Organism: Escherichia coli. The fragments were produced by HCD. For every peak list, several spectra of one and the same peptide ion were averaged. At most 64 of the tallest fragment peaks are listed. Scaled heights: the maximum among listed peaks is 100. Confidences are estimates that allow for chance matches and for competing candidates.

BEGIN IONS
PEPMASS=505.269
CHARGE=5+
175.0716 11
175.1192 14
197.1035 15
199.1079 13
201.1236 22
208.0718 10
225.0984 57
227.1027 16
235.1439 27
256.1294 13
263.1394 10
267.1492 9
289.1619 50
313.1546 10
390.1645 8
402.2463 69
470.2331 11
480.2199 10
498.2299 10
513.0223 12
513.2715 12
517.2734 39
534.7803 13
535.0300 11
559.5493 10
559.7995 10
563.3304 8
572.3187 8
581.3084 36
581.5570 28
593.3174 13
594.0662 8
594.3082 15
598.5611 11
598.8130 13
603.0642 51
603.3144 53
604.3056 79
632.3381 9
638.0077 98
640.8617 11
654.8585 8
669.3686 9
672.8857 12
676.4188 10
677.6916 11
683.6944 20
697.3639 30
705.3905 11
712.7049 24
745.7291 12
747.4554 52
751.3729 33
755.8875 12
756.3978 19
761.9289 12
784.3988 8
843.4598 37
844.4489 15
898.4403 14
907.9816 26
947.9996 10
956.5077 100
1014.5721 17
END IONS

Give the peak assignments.
175.1192 y(1) +R, 289.1619 y(3) +GG, 402.2463 y(4) +I, 517.2734 y(5) +D, 604.3056 y(6) +S, 751.3729 y(7) +F, 898.4403 y(8) +F, 705.3905 y(13)^2+, 761.9289 y(14)^2+ +I, 843.4598 y(15)^2+ +Y, 907.9816 y(16)^2+ +E, 956.5077 y(17)^2+ +P, 638.0077 y(17)^3+, 683.6944 y(18)^3+ +H, 712.7049 y(19)^3+ +S, 745.7291 y(20)^3+ +V, 201.1236 b(2) +LS, 947.9996 y(17)-NH3^2+, 175.0716 int(SS), 197.1035 int(SH-CO), 199.1079 int(PE-CO), 225.0984 int(SH), 227.1027 int(PE), 390.1645 int(PEY)

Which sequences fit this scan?
LSSVSHPEYIGRVAKFFSDIGGR, 99%